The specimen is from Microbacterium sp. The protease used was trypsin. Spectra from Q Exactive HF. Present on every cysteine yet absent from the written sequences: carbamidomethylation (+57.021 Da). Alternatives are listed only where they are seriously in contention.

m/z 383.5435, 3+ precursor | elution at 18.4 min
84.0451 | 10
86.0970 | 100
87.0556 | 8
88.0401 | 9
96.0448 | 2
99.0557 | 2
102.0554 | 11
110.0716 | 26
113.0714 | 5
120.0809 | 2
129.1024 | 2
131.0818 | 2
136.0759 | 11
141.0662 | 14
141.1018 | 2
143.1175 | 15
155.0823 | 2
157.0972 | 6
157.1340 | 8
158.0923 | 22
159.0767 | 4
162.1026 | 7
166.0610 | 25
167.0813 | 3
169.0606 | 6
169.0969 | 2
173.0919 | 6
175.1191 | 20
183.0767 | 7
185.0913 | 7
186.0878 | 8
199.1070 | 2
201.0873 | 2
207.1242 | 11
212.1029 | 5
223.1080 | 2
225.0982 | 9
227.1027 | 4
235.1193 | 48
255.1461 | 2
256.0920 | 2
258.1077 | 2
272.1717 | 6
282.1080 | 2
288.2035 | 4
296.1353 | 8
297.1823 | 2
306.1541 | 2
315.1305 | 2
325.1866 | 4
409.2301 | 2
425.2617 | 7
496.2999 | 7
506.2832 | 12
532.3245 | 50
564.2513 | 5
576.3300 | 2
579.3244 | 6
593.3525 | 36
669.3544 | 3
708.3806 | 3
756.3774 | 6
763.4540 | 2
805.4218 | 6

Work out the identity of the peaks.
175.1191 y1; 288.2035 y2; 425.2617 y3; 496.2999 y4; 593.3525 y5; 297.1823 y5 2+; 763.4540 y7; 186.0878 b2; 315.1305 b3; 576.3300 y5-NH3; 169.0606 b2-NH3; 87.0556 a1; 158.0923 a2; 141.1018 internal PA-CO; 169.0969 internal PA; 173.0919 internal AE-CO; 183.0767 internal AE-H2O; 201.0873 internal AE; 258.1077 internal EAG; 306.1541 internal PAH; 84.0451 Imm-E-H2O; 86.0970 Imm-L/I; 102.0554 Imm-E; 110.0716 Imm-H

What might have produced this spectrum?
NAEAGIPAHIR
Estimated confidence: 0.99
Runners-up: -

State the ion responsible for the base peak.
m/z 86.0970 = Imm-L/I; the immonium ion of leucine or isoleucine.

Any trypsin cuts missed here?
It has none.

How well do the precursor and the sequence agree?
Using the theoretical m/z of 383.5439, one obtains an error of -1.0 ppm.

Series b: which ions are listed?
b2 and b3.